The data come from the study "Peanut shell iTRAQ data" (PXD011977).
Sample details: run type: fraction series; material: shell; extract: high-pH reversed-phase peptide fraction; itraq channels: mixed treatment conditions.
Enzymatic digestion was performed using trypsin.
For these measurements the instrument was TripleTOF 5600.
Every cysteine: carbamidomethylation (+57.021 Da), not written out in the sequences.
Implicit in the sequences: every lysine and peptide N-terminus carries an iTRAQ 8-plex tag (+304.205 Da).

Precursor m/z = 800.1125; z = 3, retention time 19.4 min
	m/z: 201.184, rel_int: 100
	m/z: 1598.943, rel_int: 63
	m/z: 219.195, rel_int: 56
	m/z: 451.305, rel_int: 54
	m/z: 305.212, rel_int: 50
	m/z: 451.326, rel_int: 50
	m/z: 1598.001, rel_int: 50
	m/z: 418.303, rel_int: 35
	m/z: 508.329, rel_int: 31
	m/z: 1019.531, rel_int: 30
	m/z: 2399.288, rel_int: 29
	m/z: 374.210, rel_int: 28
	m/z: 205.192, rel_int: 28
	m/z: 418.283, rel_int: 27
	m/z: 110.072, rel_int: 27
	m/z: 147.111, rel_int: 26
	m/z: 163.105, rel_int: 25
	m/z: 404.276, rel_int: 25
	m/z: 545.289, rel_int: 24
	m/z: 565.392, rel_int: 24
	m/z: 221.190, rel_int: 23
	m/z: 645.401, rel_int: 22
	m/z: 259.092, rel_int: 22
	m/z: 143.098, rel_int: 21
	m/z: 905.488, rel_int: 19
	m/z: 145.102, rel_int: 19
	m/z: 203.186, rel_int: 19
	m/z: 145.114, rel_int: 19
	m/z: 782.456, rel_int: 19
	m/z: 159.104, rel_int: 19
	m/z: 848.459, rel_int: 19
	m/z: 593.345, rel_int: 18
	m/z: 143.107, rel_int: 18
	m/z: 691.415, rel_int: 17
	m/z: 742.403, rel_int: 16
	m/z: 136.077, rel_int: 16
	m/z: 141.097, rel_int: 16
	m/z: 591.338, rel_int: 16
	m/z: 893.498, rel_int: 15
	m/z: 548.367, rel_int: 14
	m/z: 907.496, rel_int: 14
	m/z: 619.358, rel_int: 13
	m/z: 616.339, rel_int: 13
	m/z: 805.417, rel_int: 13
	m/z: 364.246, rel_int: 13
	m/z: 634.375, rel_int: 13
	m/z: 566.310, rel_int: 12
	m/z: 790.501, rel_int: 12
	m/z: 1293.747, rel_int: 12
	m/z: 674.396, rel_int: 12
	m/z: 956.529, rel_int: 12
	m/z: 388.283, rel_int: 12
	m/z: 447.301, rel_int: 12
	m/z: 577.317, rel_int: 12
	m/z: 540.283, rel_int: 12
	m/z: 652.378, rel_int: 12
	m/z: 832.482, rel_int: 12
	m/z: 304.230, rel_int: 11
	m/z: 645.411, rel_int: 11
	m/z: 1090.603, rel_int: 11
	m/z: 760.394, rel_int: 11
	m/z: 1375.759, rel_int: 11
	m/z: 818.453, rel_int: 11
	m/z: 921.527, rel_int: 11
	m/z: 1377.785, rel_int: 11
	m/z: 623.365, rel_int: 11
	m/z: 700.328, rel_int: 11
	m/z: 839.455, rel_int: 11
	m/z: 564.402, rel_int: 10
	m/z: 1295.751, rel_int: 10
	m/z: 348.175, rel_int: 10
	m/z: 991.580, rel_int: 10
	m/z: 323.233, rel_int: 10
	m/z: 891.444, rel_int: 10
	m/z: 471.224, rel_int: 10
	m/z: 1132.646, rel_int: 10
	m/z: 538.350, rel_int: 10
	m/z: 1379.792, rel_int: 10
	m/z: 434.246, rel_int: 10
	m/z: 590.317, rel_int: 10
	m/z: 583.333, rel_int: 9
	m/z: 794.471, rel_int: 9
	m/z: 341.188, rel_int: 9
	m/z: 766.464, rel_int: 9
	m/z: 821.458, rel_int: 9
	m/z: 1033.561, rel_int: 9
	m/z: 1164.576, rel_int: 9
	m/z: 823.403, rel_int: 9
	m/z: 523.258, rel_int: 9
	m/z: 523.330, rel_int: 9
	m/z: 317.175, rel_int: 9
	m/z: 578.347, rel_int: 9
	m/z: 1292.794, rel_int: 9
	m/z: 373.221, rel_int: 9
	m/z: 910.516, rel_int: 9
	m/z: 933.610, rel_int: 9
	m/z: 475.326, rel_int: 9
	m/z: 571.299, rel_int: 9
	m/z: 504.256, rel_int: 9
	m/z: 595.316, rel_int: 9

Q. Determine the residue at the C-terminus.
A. It is lysine (K).

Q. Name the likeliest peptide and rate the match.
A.
#1 LSEVN(deam)GGGIATAIQHHGK, very high, 98%

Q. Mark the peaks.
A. 451.326 y1 +K; 645.401 y3 +HG; 782.456 y4 +H; 910.516 y5 +Q; 1379.792 y10; 418.303 b1 +L; 634.375 b3 +SE; 848.459 b5 +VN(deam); 905.488 b6 +G; 1019.531 b8 +GG; 1375.759 b12; 893.498 y5-NH3; 110.072 imm H; 305.212 tag ion

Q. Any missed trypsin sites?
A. Zero missed sites.